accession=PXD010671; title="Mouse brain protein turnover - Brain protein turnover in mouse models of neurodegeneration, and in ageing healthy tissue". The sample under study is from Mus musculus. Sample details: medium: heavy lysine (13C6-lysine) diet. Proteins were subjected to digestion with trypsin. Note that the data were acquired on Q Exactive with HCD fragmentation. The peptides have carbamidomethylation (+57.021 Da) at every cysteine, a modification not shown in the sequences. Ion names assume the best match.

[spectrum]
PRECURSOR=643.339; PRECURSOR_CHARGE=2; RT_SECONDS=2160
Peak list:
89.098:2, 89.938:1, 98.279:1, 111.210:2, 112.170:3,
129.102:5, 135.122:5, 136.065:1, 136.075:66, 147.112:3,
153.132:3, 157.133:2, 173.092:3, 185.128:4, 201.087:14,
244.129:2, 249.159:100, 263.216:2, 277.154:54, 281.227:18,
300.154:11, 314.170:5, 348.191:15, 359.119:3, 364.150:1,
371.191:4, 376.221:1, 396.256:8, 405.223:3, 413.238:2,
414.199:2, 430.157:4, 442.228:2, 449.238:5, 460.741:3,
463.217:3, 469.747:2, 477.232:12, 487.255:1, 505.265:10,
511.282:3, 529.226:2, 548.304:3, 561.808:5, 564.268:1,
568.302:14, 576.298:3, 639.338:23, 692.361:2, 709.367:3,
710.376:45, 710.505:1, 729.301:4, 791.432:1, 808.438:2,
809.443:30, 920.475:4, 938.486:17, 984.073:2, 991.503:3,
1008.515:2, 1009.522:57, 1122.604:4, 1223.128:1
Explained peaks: no ion series assigned
Peptide matches: unknown
Observed mass: 1284.663 Da